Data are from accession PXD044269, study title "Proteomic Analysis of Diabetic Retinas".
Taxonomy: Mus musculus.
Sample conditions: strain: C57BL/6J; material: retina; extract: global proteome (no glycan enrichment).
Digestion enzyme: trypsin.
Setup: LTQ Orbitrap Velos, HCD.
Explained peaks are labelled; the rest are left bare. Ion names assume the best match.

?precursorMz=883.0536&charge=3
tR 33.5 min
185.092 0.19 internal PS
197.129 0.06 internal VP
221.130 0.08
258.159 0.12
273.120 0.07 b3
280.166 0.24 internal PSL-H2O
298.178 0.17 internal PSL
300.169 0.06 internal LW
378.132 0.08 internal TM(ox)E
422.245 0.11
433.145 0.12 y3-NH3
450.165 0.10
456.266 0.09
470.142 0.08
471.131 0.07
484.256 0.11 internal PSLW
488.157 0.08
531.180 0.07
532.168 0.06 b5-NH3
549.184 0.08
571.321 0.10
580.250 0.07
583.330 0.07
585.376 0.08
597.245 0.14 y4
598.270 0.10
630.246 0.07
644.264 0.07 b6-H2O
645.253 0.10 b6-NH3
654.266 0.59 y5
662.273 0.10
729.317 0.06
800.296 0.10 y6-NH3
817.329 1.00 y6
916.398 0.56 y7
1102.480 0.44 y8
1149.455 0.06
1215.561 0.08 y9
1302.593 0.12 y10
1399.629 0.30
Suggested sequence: GNTM(ox)EIQEDDVPSLWVYGFC(cam)DR [99%]
Formula: C114H167N29O40S2; Calculated mass: 2646.1367 Da; Protein: Beta-crystallin B1 (Crybb1, Q9WVJ5); Protein's organism: Mus musculus; Neutral mass: 2646.139 Da; Order taken from the database: G1-T3, M4-P12, F19-R22